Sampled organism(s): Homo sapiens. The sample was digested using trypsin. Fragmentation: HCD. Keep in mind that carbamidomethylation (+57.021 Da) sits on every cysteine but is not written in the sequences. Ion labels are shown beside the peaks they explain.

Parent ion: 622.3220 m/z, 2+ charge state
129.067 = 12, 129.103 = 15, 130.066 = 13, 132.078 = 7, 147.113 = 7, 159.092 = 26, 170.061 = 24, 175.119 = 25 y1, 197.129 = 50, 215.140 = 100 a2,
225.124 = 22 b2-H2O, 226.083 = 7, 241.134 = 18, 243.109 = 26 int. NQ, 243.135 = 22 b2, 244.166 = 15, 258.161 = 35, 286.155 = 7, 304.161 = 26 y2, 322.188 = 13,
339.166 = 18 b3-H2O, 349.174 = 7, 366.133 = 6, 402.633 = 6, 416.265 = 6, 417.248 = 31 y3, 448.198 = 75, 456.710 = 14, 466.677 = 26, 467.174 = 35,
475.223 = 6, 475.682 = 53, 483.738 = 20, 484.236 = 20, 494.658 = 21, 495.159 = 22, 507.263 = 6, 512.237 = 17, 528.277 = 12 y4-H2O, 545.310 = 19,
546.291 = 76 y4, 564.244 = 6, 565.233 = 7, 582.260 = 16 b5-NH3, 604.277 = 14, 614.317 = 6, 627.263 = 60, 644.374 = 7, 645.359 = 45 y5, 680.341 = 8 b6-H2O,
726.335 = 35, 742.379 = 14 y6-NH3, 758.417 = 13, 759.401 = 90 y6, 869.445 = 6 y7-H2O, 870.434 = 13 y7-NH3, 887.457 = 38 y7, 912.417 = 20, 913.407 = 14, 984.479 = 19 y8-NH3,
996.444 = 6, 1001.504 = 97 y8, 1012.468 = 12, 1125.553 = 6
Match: EINQNVEIQ[+0.9840]R (very high)
Modifications: deamidation on Q9
Monoisotopic mass: 1242.6204 Da
Mass error: +7.2 ppm
Share of listed intensity explained: 46%
Protein's organism: Homo sapiens
Measured neutral mass: 1242.629 Da
Residues the ladder does not order: E1-I2